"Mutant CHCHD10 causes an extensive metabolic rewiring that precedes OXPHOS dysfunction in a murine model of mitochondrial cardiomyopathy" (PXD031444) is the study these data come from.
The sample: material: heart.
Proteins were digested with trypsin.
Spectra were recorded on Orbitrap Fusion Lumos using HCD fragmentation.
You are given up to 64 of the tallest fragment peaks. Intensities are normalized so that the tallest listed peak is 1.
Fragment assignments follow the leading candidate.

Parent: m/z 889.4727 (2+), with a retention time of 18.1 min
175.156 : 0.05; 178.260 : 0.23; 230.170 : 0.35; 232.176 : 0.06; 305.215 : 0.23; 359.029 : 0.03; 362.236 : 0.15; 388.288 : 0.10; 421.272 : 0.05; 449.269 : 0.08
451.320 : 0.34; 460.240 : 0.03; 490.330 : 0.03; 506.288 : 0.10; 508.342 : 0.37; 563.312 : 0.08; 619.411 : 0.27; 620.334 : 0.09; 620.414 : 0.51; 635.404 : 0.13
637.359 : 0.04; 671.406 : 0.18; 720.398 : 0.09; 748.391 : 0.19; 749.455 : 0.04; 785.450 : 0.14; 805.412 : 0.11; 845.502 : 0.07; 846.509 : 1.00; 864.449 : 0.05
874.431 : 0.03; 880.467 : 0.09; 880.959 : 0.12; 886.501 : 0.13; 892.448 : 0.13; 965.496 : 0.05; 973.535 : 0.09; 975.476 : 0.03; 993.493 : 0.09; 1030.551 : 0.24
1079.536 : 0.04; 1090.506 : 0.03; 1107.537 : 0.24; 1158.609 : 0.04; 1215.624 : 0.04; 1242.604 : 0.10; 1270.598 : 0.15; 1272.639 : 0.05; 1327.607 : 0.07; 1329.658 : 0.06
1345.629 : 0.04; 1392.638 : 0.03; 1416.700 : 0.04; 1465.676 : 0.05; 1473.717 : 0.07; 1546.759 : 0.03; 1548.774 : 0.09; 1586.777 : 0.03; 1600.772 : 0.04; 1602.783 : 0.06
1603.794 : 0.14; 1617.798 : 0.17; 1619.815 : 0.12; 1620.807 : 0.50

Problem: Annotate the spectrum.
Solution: intact tag = 305.215, b1 = 362.236, a2 = 421.272, b2 = 449.269, y1 = 451.320, y2-18 = 490.330, b3 = 506.288, y2 = 508.342, b4 = 563.312, b5 = 620.334, y3 = 671.406, a6 = 720.398, b6 = 748.391, y4 = 785.450, b7 = 805.412, a8 = 864.449, b8-18 = 874.431, precursor-18^2+ = 880.467, precursor-17^2+ = 880.959, y5 = 886.501, b8 = 892.448, a9 = 965.496, y6 = 973.535, b9-18 = 975.476, b9 = 993.493, y7 = 1030.551, a10 = 1079.536, b10-17 = 1090.506, b10 = 1107.537, y8 = 1158.609, y9 = 1215.624, a11 = 1242.604, b11 = 1270.598, y12 = 1416.700

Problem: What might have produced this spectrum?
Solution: [TMTpro]-GSGGGQGSTNYGK[TMTpro] 99%

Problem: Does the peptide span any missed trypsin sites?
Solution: None present.

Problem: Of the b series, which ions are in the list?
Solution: b1, b2, b3, b4, b5, b6, b7, b8, b9, b10 and b11.